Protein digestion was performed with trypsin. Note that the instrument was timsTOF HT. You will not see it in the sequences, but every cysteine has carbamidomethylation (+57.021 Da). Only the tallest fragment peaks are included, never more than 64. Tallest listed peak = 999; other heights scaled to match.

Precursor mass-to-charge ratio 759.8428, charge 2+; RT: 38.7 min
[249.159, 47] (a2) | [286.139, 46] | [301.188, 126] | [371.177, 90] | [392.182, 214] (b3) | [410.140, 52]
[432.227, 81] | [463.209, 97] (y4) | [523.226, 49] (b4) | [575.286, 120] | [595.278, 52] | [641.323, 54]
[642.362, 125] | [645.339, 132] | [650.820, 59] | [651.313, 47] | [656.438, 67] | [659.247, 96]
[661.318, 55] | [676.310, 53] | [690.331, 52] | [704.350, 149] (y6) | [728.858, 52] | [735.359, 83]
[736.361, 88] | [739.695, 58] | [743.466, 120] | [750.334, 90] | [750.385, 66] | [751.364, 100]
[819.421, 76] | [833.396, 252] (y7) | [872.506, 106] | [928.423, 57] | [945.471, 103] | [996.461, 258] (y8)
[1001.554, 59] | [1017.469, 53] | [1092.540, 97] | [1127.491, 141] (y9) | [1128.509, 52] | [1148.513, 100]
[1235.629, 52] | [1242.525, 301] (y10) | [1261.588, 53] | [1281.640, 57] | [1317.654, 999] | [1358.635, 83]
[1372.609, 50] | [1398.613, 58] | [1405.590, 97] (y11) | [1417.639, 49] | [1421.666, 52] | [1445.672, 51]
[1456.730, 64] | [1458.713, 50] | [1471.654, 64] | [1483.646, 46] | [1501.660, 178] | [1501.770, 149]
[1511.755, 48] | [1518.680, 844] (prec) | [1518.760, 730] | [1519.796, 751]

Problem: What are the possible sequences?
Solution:
  IYDMYEQICGAR (confidence 99%)

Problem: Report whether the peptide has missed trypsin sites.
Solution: No missed cleavages.

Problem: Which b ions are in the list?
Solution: b3 and b4.

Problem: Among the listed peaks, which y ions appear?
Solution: y4, y6, y7, y8, y9, y10 and y11.